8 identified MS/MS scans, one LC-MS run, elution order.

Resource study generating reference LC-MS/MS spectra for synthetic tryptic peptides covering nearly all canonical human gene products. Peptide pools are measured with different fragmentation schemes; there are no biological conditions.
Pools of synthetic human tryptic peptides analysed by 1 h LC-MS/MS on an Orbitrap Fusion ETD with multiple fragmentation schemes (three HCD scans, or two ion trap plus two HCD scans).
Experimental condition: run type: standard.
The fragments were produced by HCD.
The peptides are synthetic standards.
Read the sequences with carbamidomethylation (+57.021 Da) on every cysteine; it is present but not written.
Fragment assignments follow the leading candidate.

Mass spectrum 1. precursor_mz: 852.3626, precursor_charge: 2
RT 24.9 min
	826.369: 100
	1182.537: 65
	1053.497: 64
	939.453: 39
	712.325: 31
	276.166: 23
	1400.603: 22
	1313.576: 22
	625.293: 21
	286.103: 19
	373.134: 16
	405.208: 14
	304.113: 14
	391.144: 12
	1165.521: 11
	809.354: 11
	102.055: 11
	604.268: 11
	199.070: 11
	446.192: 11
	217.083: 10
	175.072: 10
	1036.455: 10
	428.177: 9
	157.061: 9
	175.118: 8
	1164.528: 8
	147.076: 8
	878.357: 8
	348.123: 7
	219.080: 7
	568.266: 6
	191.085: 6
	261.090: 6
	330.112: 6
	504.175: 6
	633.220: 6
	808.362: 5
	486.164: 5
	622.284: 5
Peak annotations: [(175.118, "y1 +R"), (276.166, "y2 +T"), (405.208, "y3 +E"), (568.266, "y4 +Y"), (625.293, "y5 +G"), (712.325, "y6 +S"), (826.369, "y7 +N"), (939.453, "y8 +I"), (1053.497, "y9 +N"), (1182.537, "y10 +E"), (1313.576, "y11 +M"), (1400.603, "y12 +S"), (175.072, "b2 +SS"), (304.113, "b3 +E"), (391.144, "b4 +S"), (878.357, "b8"), (808.362, "y7-H2O"), (1164.528, "y10-H2O"), (1165.521, "y10-NH3"), (157.061, "b2-H2O"), (286.103, "b3-H2O"), (373.134, "b4-H2O"), (504.175, "b5-H2O"), (633.220, "b6-H2O"), (147.076, "a2"), (191.085, "int SM-CO"), (199.070, "int SE-H2O"), (217.083, "int SE"), (219.080, "int SM"), (261.090, "int ME"), (330.112, "int ESM-H2O"), (348.123, "int ESM"), (102.055, "imm. E")]
Rank 1: SSESMENINSGYETR
Confidence: 99%
Competing matches: none close
PTMs: none | Molecular formula: C67H106N20O30S | Share of listed intensity explained: 91% | Residues the ladder does not order: none

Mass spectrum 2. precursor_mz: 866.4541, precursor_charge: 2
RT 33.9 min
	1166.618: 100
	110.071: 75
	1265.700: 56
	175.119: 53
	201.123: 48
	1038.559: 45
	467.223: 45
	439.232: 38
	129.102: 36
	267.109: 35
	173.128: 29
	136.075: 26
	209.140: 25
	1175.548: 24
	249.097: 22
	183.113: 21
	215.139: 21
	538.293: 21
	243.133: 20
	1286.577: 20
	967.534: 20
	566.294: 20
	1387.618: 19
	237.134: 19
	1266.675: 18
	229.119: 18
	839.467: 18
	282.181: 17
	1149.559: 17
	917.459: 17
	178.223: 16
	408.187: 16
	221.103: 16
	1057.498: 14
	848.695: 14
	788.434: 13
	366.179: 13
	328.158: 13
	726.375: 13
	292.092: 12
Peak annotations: [(175.119, "y1 +R"), (726.375, "y6"), (839.467, "y7 +L"), (967.534, "y8 +Q"), (1038.559, "y9 +A"), (1166.618, "y10 +Q"), (1265.700, "y11 +V"), (201.123, "b2 +SL"), (467.223, "b4 +EH"), (566.294, "b5 +V"), (408.187, "y3-NH3"), (183.113, "b2-H2O"), (173.128, "a2"), (439.232, "a4"), (209.140, "int HV-CO"), (215.139, "int LT"), (237.134, "int HV"), (243.133, "int LE"), (249.097, "int EH-H2O"), (267.109, "int EH"), (366.179, "int EHV"), (110.071, "imm. H"), (136.075, "imm. Y")]
Rank 1: SLEHVQAQLTLSYSR
Confidence: 99%
Competing matches: none close
PTMs: none | Molecular formula: C75H122N22O25 | Share of listed intensity explained: 72% | Residues the ladder does not order: S1-L2, E3-H4, T10-S14

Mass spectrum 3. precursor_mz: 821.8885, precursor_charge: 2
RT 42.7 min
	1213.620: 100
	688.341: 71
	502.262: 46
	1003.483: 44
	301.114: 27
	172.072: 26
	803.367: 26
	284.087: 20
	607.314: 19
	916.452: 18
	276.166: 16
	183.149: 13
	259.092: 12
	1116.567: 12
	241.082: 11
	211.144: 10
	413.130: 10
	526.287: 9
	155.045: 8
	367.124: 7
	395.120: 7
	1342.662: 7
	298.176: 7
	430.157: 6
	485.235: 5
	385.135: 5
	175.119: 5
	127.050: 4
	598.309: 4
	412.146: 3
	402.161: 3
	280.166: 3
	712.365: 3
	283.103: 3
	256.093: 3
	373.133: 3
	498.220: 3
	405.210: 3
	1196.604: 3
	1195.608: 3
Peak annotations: [(175.119, "y1 +R"), (276.166, "y2 +T"), (405.210, "y3 +E"), (502.262, "y4 +P"), (688.341, "y5 +W"), (803.367, "y6 +D"), (916.452, "y7 +L"), (1003.483, "y8 +S"), (1116.567, "y9 +L"), (1213.620, "y10 +P"), (607.314, "y10++"), (1342.662, "y11 +E"), (172.072, "b2 +GN"), (301.114, "b3 +E"), (430.157, "b4 +E"), (485.235, "y4-NH3"), (1195.608, "y10-H2O"), (1196.604, "y10-NH3"), (598.309, "y10-H2O++"), (155.045, "b2-NH3"), (283.103, "b3-H2O"), (284.087, "b3-NH3"), (412.146, "b4-H2O"), (413.130, "b4-NH3"), (402.161, "a4"), (183.149, "int PL-CO"), (211.144, "int PL"), (241.082, "int EE-H2O"), (259.092, "int EE"), (280.166, "int PLS-H2O"), (298.176, "int PLS"), (373.133, "int NEE"), (526.287, "int PLSLD"), (712.365, "int PLSLDW")]
Rank 1: GNEEPLSLDWPETR
Confidence: 99%
Competing matches: none close
PTMs: none | Molecular formula: C71H107N19O26 | Share of listed intensity explained: 95% | Residues the ladder does not order: G1-N2

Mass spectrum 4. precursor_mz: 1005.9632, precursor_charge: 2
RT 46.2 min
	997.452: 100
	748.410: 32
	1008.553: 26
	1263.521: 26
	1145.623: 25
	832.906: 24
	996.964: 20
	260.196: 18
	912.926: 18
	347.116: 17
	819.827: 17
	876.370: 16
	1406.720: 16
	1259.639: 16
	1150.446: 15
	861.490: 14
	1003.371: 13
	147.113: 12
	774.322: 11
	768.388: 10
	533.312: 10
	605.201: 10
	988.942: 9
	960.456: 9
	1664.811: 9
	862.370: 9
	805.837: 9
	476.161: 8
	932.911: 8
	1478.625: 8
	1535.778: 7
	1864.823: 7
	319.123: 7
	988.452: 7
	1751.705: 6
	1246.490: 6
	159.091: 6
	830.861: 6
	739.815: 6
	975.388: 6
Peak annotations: [(147.113, "y1 +K"), (260.196, "y2 +I"), (533.312, "y4 +CL"), (748.410, "y6 +SQ"), (861.490, "y7 +I"), (1008.553, "y8 +F"), (1145.623, "y9 +H"), (1259.639, "y10 +N"), (1406.720, "y11 +F"), (1535.778, "y12 +E"), (768.388, "y12++"), (1664.811, "y13 +E"), (832.906, "y13++"), (912.926, "y14++ +C"), (347.116, "b2 +WC"), (476.161, "b3 +E"), (605.201, "b4 +E"), (1003.371, "b7 +FNH"), (1150.446, "b8 +F"), (1263.521, "b9 +I"), (1478.625, "b11 +SQ"), (739.815, "b11++"), (819.827, "b12++ +C"), (1751.705, "b13 +L"), (876.370, "b13++"), (1864.823, "b14 +I"), (932.911, "b14++"), (1246.490, "b9-NH3"), (319.123, "a2"), (996.964, "precursor-H2O++"), (997.452, "precursor-NH3++"), (159.091, "imm. W")]
Rank 1: WCEEFNHFISQCLIK
Confidence: 99%
Competing matches: none close
PTMs: only the fixed ones | Molecular formula: C91H131N23O25S2 | Share of listed intensity explained: 89% | Residues the ladder does not order: S10-Q11

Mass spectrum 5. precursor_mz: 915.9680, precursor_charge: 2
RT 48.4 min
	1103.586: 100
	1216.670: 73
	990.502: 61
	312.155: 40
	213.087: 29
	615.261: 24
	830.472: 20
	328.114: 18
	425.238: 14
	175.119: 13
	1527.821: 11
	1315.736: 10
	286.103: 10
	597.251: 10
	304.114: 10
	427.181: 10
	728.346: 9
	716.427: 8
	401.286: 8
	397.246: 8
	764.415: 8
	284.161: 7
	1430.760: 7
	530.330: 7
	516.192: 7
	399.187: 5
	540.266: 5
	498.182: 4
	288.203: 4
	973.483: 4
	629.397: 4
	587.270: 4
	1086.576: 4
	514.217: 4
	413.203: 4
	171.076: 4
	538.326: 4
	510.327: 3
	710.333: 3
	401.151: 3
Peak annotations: [(175.119, "y1 +R"), (288.203, "y2 +I"), (401.286, "y3 +L"), (530.330, "y4 +E"), (629.397, "y5 +V"), (716.427, "y6 +S"), (830.472, "y7 +N"), (990.502, "y8 +C"), (1103.586, "y9 +L"), (1216.670, "y10 +I"), (1315.736, "y11 +V"), (1430.760, "y12 +D"), (1527.821, "y13 +P"), (764.415, "y13++"), (304.114, "b3 +TSD"), (516.192, "b5 +PD"), (615.261, "b6 +V"), (728.346, "b7 +I"), (973.483, "y8-NH3"), (171.076, "b2-H2O"), (286.103, "b3-H2O"), (498.182, "b5-H2O"), (597.251, "b6-H2O"), (710.333, "b7-H2O"), (587.270, "a6"), (213.087, "int DP"), (312.155, "int PDV"), (328.114, "int DPD"), (425.238, "int PDVI"), (427.181, "int DPDV"), (538.326, "int PDVIL")]
Rank 1: TSDPDVILCNSVELIR
Confidence: 99%
Competing matches: none close
PTMs: only the fixed ones | Molecular formula: C77H131N21O28S | Share of listed intensity explained: 93% | Residues the ladder does not order: T1-D3

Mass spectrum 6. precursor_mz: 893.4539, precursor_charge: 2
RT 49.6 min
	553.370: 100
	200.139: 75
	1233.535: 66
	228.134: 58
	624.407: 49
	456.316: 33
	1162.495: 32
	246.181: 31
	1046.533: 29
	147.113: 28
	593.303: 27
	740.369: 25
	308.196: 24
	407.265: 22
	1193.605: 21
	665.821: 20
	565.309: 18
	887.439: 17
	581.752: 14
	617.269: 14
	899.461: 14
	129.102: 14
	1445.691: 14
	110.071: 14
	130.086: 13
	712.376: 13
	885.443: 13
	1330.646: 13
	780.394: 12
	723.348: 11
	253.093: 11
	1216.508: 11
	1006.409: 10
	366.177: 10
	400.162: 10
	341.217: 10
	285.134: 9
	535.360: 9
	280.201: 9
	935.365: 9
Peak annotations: [(147.113, "y1 +K"), (246.181, "y2 +V"), (456.316, "y4 +PL"), (553.370, "y5 +P"), (624.407, "y6 +A"), (899.461, "y8 +CD"), (1046.533, "y9 +F"), (1193.605, "y10 +F"), (1445.691, "y12 +DH"), (723.348, "y12++"), (228.134, "b2 +NI"), (341.217, "b3 +I"), (593.303, "b5 +DH"), (740.369, "b6 +F"), (887.439, "b7 +F"), (1162.495, "b9 +CD"), (581.752, "b9++"), (1233.535, "b10 +A"), (617.269, "b10++"), (129.102, "y1-H2O"), (130.086, "y1-NH3"), (1216.508, "b10-NH3"), (200.139, "a2"), (565.309, "a5"), (712.376, "a6"), (253.093, "int DH"), (285.134, "int HF"), (308.196, "int PPL"), (366.177, "int IDH"), (400.162, "int DHF"), (407.265, "int PPLV"), (110.071, "imm. H")]
Rank 1: NIIDHFFCDAPPLVK
Confidence: 99%
Competing matches: none close
PTMs: only the fixed ones | Molecular formula: C83H124N20O22S | Share of listed intensity explained: 90% | Residues the ladder does not order: N1-I2, D4-H5, C8-D9, P12-L13

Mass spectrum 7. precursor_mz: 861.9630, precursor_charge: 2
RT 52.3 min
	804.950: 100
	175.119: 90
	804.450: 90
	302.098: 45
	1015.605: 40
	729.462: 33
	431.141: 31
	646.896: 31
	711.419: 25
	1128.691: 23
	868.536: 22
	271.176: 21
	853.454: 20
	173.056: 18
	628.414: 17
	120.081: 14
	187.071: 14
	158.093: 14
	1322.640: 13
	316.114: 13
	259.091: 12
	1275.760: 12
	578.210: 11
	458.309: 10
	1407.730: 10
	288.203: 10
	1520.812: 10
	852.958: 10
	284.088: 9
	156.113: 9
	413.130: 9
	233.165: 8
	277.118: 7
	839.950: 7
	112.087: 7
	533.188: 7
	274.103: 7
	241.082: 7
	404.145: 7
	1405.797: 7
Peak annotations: [(175.119, "y1 +R"), (288.203, "y2 +L"), (458.309, "y4 +GI"), (628.414, "y6 +GL"), (729.462, "y7 +T"), (646.896, "y11++"), (711.419, "y12++ +E"), (804.450, "y14++ +GE"), (173.056, "b2 +DG"), (302.098, "b3 +E"), (431.141, "b4 +E"), (578.210, "b5 +F"), (1322.640, "b12"), (158.093, "y1-NH3"), (271.176, "y2-NH3"), (868.536, "y8-NH3"), (1015.605, "y9-NH3"), (1128.691, "y10-NH3"), (1275.760, "y11-NH3"), (284.088, "b3-H2O"), (413.130, "b4-H2O"), (274.103, "a3"), (852.958, "precursor-H2O++"), (853.454, "precursor-NH3++"), (187.071, "int GE"), (241.082, "int EE-H2O"), (259.091, "int EE"), (277.118, "int EF"), (316.114, "int GEE"), (112.087, "imm. R-NH3"), (120.081, "imm. F"), (804.950, "y14++ iso1")]
Rank 1: DGEEFLFRTGLGILR
Confidence: 99%
Competing matches: none close
PTMs: none | Molecular formula: C78H123N21O23 | Share of listed intensity explained: 92% | Residues the ladder does not order: L6-R8, G10-L11

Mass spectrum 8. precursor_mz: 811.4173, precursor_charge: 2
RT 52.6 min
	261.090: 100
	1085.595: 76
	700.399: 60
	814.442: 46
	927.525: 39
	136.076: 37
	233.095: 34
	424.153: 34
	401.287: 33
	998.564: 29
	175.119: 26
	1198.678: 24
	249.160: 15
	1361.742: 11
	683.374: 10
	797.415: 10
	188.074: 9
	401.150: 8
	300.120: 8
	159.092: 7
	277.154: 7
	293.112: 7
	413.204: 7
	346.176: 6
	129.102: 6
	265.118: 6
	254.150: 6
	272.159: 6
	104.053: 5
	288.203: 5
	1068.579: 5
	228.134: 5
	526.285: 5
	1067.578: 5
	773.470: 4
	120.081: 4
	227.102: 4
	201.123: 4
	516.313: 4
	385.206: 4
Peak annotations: [(175.119, "y1 +R"), (288.203, "y2 +L"), (401.287, "y3 +L"), (516.313, "y4 +D"), (700.399, "y6 +PS"), (814.442, "y7 +N"), (927.525, "y8 +L"), (998.564, "y9 +A"), (1085.595, "y10 +S"), (1198.678, "y11 +L"), (1361.742, "y12 +Y"), (261.090, "b2 +ME"), (424.153, "b3 +Y"), (683.374, "y6-NH3"), (797.415, "y7-NH3"), (1067.578, "y10-H2O"), (233.095, "a2"), (201.123, "int LS"), (228.134, "int LN"), (249.160, "int YL-CO"), (254.150, "int LSA-H2O"), (265.118, "int EY-CO"), (272.159, "int LSA"), (277.154, "int YL"), (293.112, "int EY"), (300.120, "int PSD"), (413.204, "int PSDL"), (526.285, "int PSDLL"), (104.053, "imm. M"), (136.076, "imm. Y"), (1068.579, "y10-H2O iso1")]
Rank 1: MEYLSALNPSDLLR
Confidence: 99%
Competing matches: none close
PTMs: none | Molecular formula: C71H116N18O23S | Share of listed intensity explained: 93% | Residues the ladder does not order: M1-E2, P9-S10